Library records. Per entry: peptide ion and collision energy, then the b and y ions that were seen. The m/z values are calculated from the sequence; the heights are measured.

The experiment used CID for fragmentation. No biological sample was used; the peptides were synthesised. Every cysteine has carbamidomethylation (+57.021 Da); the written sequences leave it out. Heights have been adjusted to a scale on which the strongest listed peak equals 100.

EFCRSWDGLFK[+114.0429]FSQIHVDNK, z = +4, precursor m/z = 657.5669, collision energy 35
(242.470,1%) "y6^3" / (261.156,43%) "y2" / (277.118,2%) "b2" / (285.156,2%) "y7^3" / (306.659,4%) "y5^2" /
(314.166,1%) "y8^3" / (363.201,2%) "y6^2" / (376.183,5%) "y3" / (427.230,2%) "y7^2" / (433.684,2%) "b6^2" /
(437.149,2%) "b3" / (443.902,6%) "y10^3" / (470.746,9%) "y8^2" / (475.251,11%) "y4" / (491.198,1%) "b7^2" /
(492.925,59%) "y11^3" / (514.238,1%) "b11^3" / (519.709,6%) "b8^2" / (530.619,13%) "y12^3" / (544.280,27%) "y9^2" /
(549.626,66%) "y13^3" / (563.261,6%) "b12^3" / (576.251,12%) "b9^2" / (587.969,15%) "y14^3" / (592.272,4%) "b13^3" /
(593.250,5%) "b4" / (612.310,22%) "y5" / (634.958,11%) "b14^3" / (649.785,36%) "b10^2" / (665.349,19%) "y10^2" /
(672.653,3%) "b15^3" / (679.006,3%) "y16^3" / (680.282,7%) "b5" / (718.339,9%) "b16^3" / (725.394,7%) "y6" /
(731.040,9%) "y17^3" / (738.883,100%) "y11^2" / (751.362,11%) "b17^3" / (770.854,15%) "b11^2" / (784.383,91%) "y18^3" /
(789.704,70%) "b18^3" / (795.425,34%) "y12^2" / (823.936,15%) "y13^2" / (827.718,19%) "b19^3" / (833.406,10%) "y19^3" /
(844.388,4%) "b12^2" / (853.453,3%) "y7" / (866.361,7%) "b6" / (881.450,22%) "y14^2" / (887.904,3%) "b13^2" /
(940.485,3%) "y8" / (951.933,2%) "b14^2" / (974.489,1%) "y15^2" / (981.388,11%) "b7" / (1008.475,2%) "b15^2" /
(1038.410,3%) "b8" / (1087.553,6%) "y9" / (1126.539,1%) "b17^2" / (1151.494,6%) "b9" / (1298.562,4%) "b10"

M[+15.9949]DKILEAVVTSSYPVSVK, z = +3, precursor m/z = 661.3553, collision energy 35
(246.181,2%) "y2" / (333.213,9%) "y3" / (391.165,1%) "b3" / (409.210,16%) "b7^2" / (432.282,1%) "y4" /
(433.735,2%) "y8^2" / (458.744,65%) "b8^2" / (484.258,17%) "y9^2" / (504.249,2%) "b4" / (508.278,66%) "b9^2" /
(529.334,62%) "y5" / (533.793,16%) "y10^2" / (558.802,100%) "b10^2" / (583.327,2%) "y11^2" / (602.318,11%) "b11^2" /
(617.333,4%) "b5" / (618.845,4%) "y12^2" / (645.834,38%) "b12^2" / (683.367,1%) "y13^2" / (692.398,96%) "y6" /
(727.366,16%) "b13^2" / (746.375,5%) "b6" / (775.892,2%) "b14^2" / (779.430,83%) "y7" / (817.412,23%) "b7" /
(825.426,27%) "b15^2" / (860.498,2%) "y16^2" / (866.462,63%) "y8" / (868.942,12%) "b16^2" / (916.481,52%) "b8" /
(918.012,16%) "y17^2" / (918.477,43%) "b17^2" / (967.509,70%) "y9" / (1015.549,18%) "b9" / (1066.578,20%) "y10" /
(1116.597,2%) "b10"

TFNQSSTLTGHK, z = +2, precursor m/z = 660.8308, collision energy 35
(249.123,13%) "b2" / (284.172,3%) "y2" / (341.193,8%) "y3" / (363.166,5%) "b3" / (415.722,1%) "y8^2" /
(442.241,20%) "y4" / (479.751,1%) "y9^2" / (491.225,9%) "b4" / (536.773,100%) "y10^2" / (555.325,10%) "y5" /
(578.257,9%) "b5" / (587.778,22%) "b11^2" / (610.307,12%) "y11^2" / (656.373,1%) "y6" / (743.405,38%) "y7" /
(830.437,78%) "y8" / (879.421,3%) "b8" / (958.495,26%) "y9" / (980.468,2%) "b9" / (1037.490,11%) "b10" /
(1072.538,43%) "y10" / (1174.549,10%) "b11"

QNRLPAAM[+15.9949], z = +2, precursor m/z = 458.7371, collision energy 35
(166.053,47%) "y1" / (237.090,42%) "y2" / (376.214,5%) "b7^2" / (399.210,5%) "b3" / (405.180,100%) "y4" /
(512.294,58%) "b4" / (518.264,5%) "y5" / (674.365,5%) "y6" / (680.384,26%) "b6" / (751.421,47%) "b7"

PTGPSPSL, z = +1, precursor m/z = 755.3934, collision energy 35
(219.134,2%) "y2" / (256.129,2%) "b3" / (316.187,100%) "y3" / (353.182,4%) "b4" / (403.219,11%) "y4" /
(440.214,48%) "b5" / (500.271,33%) "y5" / (537.267,11%) "b6" / (557.293,89%) "y6" / (624.299,55%) "b7" /
(658.341,29%) "y7"

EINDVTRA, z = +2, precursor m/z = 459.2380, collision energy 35
(243.134,46%) "b2" / (246.156,6%) "y2" / (338.175,3%) "y6^2" / (347.204,27%) "y3" / (357.177,7%) "b3" /
(394.717,1%) "y7^2" / (414.714,36%) "b7^2" / (446.272,16%) "y4" / (472.204,8%) "b4" / (561.299,14%) "y5" /
(571.272,10%) "b5" / (672.320,2%) "b6" / (675.342,100%) "y6" / (788.426,1%) "y7"

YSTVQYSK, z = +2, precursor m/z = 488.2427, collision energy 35
(234.145,11%) "y2" / (251.103,78%) "b2" / (363.195,11%) "y6^2" / (397.208,37%) "y3" / (451.219,7%) "b4" /
(525.267,30%) "y4" / (579.277,4%) "b5" / (624.335,26%) "y5" / (725.383,100%) "y6" / (812.415,26%) "y7"